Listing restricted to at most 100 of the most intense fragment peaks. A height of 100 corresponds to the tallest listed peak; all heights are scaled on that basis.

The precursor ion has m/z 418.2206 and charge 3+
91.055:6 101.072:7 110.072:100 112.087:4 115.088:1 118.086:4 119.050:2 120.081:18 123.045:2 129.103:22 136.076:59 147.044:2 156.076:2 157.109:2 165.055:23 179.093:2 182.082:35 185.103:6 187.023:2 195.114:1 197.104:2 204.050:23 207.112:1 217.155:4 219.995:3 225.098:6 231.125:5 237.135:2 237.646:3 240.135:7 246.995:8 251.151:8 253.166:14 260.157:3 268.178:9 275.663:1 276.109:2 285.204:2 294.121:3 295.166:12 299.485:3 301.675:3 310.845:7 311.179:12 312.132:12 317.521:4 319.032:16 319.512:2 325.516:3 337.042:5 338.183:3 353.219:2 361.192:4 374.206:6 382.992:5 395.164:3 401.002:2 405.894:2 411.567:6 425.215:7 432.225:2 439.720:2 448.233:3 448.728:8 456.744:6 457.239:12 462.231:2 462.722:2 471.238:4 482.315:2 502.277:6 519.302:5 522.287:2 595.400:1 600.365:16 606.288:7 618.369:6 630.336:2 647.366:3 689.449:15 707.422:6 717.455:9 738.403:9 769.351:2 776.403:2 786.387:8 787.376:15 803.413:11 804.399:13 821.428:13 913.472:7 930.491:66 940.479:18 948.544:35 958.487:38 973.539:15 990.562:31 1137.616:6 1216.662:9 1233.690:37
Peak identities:
* 182.082 = y1 +Y
* 295.166 = y2 +L
* 432.225 = y3 +H
* 606.288 = y5 +SS
* 285.204 = b2 +KR
* 519.302 = b4 +FS
* 260.157 = b4^2
* 647.366 = b5 +Q
* 821.428 = b7 +SS
* 958.487 = b8 +H
* 268.178 = b2-17
* 502.277 = b4-17
* 251.151 = b4-18^2
* 630.336 = b5-17
* 803.413 = b7-18
* 804.399 = b7-17
* 940.479 = b8-18
* 471.238 = b8-17^2
* 930.491 = a8
* 294.121 = int SSH-18
* 312.132 = int SSH
* 338.183 = int SHL
* 425.215 = int SSHL
* 101.072 = imm(Q)
* 110.072 = imm(H)
* 112.087 = imm(R-17)
* 120.081 = imm(F)
* 136.076 = imm(Y)
Matches:
* KRFSQSSHLY, 99%
Mods: none; Elemental formula: C56H85N17O16; Mass error: +3.1 ppm; Share of listed intensity explained: 48%; Bond coverage: 6 of 9; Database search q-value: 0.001; Protein's organism: Homo sapiens; Precursor neutral mass: 1251.640 Da; Stretches of unproven order: K1-R2, F3-S4

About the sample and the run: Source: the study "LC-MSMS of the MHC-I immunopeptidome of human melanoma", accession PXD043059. The origin of the sample is Homo sapiens. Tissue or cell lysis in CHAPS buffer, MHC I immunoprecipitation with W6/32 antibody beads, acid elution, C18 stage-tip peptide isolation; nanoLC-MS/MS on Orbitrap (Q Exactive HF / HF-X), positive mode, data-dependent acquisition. Conditions of this sample: extract: MHC class I immunoprecipitated peptides. The peptides were measured without protease digestion.